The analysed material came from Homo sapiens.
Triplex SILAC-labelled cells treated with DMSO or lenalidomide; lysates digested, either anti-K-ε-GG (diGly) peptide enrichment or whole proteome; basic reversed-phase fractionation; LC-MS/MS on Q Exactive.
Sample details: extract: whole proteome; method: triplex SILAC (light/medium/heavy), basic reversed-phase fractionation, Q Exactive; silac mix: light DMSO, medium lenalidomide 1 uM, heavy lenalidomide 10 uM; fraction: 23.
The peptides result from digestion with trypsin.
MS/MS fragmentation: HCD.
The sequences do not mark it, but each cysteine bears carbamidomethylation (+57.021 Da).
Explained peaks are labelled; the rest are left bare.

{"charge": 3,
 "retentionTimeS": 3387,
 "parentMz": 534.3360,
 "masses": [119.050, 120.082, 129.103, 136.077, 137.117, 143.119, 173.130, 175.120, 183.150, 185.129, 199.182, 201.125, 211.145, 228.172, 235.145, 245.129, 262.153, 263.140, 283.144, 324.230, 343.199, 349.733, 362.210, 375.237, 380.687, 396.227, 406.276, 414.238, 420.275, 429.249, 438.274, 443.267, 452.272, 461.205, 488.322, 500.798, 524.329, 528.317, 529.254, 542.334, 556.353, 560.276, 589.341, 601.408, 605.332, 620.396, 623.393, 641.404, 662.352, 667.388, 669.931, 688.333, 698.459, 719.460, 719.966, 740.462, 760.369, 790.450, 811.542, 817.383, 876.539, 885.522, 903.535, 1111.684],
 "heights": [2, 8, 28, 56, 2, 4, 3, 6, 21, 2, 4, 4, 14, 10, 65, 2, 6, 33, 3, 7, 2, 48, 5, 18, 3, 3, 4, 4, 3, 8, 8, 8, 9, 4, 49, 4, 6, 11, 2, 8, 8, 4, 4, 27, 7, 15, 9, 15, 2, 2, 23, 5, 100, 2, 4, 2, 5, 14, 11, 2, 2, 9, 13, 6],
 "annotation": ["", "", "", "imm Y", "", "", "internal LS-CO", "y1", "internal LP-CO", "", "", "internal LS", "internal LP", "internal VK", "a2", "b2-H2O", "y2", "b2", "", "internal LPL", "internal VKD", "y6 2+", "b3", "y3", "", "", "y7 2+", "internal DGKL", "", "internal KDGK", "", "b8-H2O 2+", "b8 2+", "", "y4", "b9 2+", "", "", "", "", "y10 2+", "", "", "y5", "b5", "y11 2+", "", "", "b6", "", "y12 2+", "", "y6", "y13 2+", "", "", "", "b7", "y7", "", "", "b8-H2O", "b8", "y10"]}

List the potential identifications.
{"YVVKDGKLPLLLSR": 0.99}